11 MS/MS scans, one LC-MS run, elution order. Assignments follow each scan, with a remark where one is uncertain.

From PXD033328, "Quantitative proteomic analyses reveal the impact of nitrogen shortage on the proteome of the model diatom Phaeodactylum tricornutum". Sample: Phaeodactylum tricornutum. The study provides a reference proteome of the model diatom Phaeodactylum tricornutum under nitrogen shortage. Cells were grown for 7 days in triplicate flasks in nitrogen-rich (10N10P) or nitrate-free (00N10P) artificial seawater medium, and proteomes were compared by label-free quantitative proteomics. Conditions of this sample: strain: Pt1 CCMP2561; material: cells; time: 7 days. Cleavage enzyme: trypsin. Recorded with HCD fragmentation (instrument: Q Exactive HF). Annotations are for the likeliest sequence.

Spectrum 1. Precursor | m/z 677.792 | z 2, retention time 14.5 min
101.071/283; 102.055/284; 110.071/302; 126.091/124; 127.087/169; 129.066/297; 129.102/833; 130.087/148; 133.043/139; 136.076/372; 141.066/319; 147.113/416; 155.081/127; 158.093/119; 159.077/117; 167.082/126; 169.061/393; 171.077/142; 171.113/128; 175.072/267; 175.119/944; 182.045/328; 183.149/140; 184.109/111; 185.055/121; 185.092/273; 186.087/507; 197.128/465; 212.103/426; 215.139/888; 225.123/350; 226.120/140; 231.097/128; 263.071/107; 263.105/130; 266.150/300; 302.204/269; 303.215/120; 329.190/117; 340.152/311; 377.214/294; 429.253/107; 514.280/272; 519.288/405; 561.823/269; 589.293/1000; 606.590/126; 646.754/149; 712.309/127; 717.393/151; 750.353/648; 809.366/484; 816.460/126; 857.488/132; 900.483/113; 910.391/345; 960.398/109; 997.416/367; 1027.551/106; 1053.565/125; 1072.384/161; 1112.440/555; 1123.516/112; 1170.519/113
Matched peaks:
175.119	y_1
519.288	y_5
750.353	y_7
910.391	y_8
997.416	y_9
1112.440	y_10
158.093	y_1-NH3
225.123	b_2-H2O
340.152	b_3-H2O
102.055	a_1
215.139	a_2
133.043	imm. C(cam)
Peptide: EIDSC[Carbamidomethyl]AC[Carbamidomethyl]GSTVR
Posterior probability: 0.95
Chemical formula: C51H87N17O22S2
Order not shown by the fragments: E1-I2, A6-C7, G8-V11

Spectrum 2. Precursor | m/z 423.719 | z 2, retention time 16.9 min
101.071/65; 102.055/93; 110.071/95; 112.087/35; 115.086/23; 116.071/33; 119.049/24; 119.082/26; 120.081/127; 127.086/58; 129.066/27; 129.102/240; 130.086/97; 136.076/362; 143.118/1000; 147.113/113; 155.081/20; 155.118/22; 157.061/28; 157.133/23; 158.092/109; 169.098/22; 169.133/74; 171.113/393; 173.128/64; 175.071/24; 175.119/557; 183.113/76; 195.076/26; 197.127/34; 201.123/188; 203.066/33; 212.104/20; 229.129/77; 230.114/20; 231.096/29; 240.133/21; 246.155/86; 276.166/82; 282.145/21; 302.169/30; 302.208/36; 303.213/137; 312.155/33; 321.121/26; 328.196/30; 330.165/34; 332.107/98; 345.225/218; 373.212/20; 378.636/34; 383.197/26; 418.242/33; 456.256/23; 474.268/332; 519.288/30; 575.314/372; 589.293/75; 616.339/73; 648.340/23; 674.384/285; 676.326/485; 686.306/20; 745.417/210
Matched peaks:
175.119	y_1
474.268	y_4
589.293	y_5
676.326	y_6
171.113	b_2
158.092	y_1-NH3
456.256	y_4-H2O
240.133	b_3-H2O
143.118	a_2
175.071	int. SD-CO
203.066	int. SD
112.087	imm. R-NH3
Peptide: AVSDALDR
Posterior probability: 0.70
Probable second peptide in the scan: VAVTEVAR [z=2] - y_2 246.155, y_3 345.225, y_5 575.314, y_6 674.384, y_7 745.417

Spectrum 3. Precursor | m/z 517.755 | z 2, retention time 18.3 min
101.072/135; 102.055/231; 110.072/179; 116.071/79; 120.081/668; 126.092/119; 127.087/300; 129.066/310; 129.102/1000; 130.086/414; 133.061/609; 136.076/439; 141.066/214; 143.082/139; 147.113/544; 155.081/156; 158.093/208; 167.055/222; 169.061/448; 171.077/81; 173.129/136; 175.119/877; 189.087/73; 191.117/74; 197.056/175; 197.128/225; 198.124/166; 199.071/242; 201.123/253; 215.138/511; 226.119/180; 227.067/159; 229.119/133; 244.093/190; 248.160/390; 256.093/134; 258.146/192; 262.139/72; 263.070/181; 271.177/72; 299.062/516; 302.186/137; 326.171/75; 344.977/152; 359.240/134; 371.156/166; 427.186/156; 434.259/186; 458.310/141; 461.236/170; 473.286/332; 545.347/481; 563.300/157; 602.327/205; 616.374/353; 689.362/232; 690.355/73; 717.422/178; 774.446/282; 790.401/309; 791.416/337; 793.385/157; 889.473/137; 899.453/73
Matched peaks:
147.113	y_1
248.160	y_2
434.259	y_4
563.300	y_5
791.416	y_7
244.093	b_2
129.102	y_1-H2O
130.086	y_1-NH3
227.067	b_2-NH3
101.072	imm. Q
102.055	imm. E
Peptide: DQDLESVTK
Posterior probability: 0.85
Chemical formula: C42H71N11O19
Order not shown by the fragments: D1-Q2, D3-L4, S6-V7

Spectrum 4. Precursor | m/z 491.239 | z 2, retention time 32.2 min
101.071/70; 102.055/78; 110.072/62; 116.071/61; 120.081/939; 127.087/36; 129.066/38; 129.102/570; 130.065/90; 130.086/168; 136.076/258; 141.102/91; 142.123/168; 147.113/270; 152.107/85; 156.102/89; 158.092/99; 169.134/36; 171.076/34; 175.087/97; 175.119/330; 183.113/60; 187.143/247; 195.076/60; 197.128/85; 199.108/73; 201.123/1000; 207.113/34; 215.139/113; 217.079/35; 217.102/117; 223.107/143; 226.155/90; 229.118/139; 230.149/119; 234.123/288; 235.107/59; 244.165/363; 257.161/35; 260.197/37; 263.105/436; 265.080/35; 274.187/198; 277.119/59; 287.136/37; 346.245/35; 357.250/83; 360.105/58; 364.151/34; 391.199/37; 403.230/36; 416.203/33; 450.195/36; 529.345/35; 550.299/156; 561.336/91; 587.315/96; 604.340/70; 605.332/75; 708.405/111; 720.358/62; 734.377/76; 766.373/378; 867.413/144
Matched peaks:
175.119	y_1
403.230	y_3
766.373	y_6
450.195	b_4
158.092	y_1-NH3
101.071	a_1
364.151	int. SFE
102.055	imm. E
120.081	imm. F
Peptide: QSSFEIDR
Posterior probability: 0.25

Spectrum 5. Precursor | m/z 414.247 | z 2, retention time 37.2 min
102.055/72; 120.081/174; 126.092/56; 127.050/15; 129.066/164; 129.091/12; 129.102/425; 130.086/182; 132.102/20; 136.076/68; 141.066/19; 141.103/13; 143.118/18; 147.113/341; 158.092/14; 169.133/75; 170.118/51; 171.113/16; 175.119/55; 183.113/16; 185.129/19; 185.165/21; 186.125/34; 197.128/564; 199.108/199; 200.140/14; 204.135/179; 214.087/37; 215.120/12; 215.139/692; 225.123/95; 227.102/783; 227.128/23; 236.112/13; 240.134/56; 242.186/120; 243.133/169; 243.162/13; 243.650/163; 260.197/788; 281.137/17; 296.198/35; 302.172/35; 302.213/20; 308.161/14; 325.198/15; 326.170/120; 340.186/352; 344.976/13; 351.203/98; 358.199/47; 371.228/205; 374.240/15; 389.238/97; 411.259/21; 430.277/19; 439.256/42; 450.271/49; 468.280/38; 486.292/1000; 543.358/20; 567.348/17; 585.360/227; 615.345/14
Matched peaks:
147.113	y_1
260.197	y_2
389.238	y_3
486.292	y_4
243.650	y_4²⁺
585.360	y_5
243.133	b_2
439.256	b_4
129.102	y_1-H2O
130.086	y_1-NH3
242.186	y_2-H2O
371.228	y_3-H2O
468.280	y_4-H2O
567.348	y_5-H2O
225.123	b_2-H2O
102.055	a_1
215.139	a_2
411.259	a_4
169.133	int. VP-CO
197.128	int. VP
199.108	int. PE-CO
227.102	int. PE
308.161	int. VPE-H2O
326.170	int. VPE
340.186	int. PEL
Peptide: EIVPELK
Posterior probability: 0.85
Chemical formula: C38H66N8O12
Order not shown by the fragments: E1-I2

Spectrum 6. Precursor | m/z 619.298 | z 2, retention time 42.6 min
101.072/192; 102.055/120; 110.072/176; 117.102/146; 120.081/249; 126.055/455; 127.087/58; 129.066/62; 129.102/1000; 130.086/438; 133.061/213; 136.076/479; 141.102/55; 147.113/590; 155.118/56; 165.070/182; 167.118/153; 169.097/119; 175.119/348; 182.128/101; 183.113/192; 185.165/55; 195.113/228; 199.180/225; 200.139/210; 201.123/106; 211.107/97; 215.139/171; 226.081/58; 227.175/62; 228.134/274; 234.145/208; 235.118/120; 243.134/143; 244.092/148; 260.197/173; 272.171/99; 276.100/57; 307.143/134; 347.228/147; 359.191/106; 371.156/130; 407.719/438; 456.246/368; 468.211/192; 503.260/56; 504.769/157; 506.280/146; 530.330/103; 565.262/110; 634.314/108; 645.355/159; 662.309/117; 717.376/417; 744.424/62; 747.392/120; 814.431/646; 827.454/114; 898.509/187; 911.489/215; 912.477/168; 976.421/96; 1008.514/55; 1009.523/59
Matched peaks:
175.119	y_1
530.330	y_4
645.355	y_5
744.424	y_6
276.100	b_2
101.072	imm. Q
102.055	imm. E
Peptide: M[Oxidation]QAM[Oxidation]VDELLR
Posterior probability: 0.70

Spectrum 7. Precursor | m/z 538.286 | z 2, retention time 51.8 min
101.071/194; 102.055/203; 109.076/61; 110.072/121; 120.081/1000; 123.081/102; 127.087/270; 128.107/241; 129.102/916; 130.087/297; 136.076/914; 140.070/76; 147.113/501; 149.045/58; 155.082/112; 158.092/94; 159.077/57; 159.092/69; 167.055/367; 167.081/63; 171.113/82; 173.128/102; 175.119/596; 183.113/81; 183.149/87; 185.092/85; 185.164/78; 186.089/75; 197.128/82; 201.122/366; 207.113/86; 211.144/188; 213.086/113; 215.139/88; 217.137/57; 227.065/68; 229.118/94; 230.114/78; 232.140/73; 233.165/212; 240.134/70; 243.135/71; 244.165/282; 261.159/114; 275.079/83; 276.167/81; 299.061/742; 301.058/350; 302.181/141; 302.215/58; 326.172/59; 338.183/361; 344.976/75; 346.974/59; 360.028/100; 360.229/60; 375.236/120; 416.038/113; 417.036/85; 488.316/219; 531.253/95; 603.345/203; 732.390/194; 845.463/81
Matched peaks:
175.119	y_1
375.236	y_3
488.316	y_4
603.345	y_5
302.181	y_5²⁺
732.390	y_6
845.463	y_7
158.092	y_1-NH3
213.086	b_2-H2O
326.172	b_3-H2O
102.055	a_1
Peptide: ETLEDLSLR
Posterior probability: 0.95
Chemical formula: C45H78N12O18
Order not shown by the fragments: E1-T2, S7-L8

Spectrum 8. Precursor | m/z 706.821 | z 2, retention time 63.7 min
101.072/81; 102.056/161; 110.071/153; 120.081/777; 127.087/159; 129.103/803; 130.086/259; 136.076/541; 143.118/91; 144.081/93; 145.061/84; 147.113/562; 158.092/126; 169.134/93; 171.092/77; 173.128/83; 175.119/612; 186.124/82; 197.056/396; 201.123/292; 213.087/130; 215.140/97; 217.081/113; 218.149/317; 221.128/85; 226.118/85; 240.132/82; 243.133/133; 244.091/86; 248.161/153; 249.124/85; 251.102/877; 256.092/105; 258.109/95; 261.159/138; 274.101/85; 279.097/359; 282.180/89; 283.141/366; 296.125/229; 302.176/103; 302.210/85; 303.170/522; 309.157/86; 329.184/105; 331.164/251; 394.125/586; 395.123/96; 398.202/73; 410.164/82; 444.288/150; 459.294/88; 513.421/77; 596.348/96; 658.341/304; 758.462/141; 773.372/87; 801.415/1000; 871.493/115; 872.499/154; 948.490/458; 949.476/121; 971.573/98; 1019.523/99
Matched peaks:
175.119	y_1
444.288	y_4
801.415	y_8
948.490	y_9
1019.523	y_10
279.097	b_2
394.125	b_3
158.092	y_1-NH3
251.102	a_2
120.081	imm. F
136.076	imm. Y
Peptide: DYDAFGANDVLGR
Posterior probability: 0.75

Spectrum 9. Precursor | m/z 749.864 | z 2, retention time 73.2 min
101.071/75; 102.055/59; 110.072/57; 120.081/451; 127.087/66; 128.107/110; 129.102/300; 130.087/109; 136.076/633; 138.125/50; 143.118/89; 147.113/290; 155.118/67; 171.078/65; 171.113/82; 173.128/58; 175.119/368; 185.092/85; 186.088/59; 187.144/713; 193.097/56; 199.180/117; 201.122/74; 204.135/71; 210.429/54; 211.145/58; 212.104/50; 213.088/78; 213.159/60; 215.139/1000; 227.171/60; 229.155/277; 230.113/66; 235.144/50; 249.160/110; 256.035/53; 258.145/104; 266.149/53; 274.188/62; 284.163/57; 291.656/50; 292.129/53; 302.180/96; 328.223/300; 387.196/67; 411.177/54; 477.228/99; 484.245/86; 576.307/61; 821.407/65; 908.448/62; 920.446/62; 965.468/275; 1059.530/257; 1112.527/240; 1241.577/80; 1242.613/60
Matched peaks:
175.119	y_1
821.407	y_7
908.448	y_8
965.468	y_9
1112.527	y_10
1241.577	y_11
258.145	b_3
102.055	imm. E
120.081	imm. F
Peptide: SGIEFGSAFVEAER
Posterior probability: 0.90
Chemical formula: C66H99N17O23
Order not shown by the fragments: S1-I3, A8-E13

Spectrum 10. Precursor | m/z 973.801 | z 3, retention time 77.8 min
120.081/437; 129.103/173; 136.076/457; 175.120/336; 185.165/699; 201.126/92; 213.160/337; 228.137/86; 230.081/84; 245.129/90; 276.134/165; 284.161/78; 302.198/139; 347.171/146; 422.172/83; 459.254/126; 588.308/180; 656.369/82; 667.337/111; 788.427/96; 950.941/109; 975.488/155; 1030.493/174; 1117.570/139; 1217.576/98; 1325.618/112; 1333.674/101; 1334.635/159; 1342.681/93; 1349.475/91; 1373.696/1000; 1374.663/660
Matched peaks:
175.120	y_1
788.427	y_6
1117.570	y_9
1333.674	y_11
667.337	y_11²⁺
950.941	y_16²⁺
213.160	b_2
185.165	a_2
136.076	imm. Y
Peptide: VISTYNDIIAAM[Oxidation]YDSESIEKEEVQR
Posterior probability: 0.90
Chemical formula: C125H199N31O47S
Order not shown by the fragments: V1-I2, S3-I9, A10-D14, S15-E16, S17-E19, K20-Q24

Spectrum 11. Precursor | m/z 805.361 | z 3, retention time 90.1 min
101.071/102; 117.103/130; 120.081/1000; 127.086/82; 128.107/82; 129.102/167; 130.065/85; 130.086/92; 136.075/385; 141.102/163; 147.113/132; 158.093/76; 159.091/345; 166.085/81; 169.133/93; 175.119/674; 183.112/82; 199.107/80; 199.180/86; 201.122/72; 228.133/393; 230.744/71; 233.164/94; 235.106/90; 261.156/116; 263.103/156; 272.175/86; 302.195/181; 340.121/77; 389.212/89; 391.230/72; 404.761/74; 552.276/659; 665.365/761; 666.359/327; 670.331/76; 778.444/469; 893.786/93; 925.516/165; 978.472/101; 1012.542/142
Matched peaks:
175.119	y_1
389.212	y_3
552.276	y_4
665.365	y_5
778.444	y_6
925.516	y_7
1012.542	y_8
158.093	y_1-NH3
272.175	a_2
235.106	int. SF
120.081	imm. F
136.075	imm. Y
159.091	imm. W
Peptide: IWDDHM[Oxidation]VDDDGSSFLIYVDR
Posterior probability: 0.90
Chemical formula: C106H152N26O37S
Order not shown by the fragments: I1-S12, V18-D19